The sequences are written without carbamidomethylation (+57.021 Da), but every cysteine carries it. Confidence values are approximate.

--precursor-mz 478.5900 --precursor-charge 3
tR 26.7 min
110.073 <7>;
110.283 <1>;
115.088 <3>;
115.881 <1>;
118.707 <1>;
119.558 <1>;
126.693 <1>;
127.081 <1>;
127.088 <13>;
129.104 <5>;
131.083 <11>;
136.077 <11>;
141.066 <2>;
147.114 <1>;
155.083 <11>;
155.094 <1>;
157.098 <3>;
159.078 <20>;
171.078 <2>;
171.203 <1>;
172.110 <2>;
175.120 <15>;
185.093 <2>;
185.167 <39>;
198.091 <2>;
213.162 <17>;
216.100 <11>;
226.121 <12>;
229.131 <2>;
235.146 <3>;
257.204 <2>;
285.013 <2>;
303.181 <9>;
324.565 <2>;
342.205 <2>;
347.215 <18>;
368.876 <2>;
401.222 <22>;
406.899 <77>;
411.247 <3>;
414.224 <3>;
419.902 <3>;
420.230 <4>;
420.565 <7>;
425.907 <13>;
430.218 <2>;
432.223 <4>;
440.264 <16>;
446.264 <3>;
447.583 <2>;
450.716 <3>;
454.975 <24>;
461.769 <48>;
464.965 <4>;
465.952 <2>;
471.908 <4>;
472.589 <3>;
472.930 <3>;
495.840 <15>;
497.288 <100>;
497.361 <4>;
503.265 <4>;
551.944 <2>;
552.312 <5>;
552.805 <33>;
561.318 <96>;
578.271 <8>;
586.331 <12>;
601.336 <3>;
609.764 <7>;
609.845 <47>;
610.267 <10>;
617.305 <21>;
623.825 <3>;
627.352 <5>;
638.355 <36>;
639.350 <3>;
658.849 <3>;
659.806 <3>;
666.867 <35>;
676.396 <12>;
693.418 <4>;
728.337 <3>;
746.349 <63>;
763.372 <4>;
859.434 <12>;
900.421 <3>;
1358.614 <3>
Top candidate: TGGPQATQPRPPAR (strong)
PTMs: none; Elemental formula: C60H100N22O19; Monoisotopic mass: 1432.7535 Da; Precursor error: -3.7 ppm; Species: Homo sapiens; Order not shown by the fragments: P9-R10, P12-A13
What each peak is: 497.288 y9++; 561.318 y10++; 406.899 y11+++; 461.769 y8++; 609.845 y11++; 638.355 y12++; 666.867 y13++; 552.805 y10-NH3++; 159.078 b2; 347.215 y6++; 440.264 y4; 175.120 y1; 127.088 internal GP-CO; 425.907 y12+++; 226.121 internal PQ; 676.396 y6-NH3; 155.083 internal GP; 216.100 b3; 131.083 a2; 552.312 y10-H2O++; 693.418 y6; 601.336 y11-NH3++; 411.247 y7++; 472.589 precursor-H2O+++; 229.131 y2-NH3; 172.110 y3++; 198.091 b3-H2O; 141.066 b2-H2O

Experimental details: The sample originates from Homo sapiens. The enzyme used for digestion was trypsin. MS2 fragmentation method: HCD.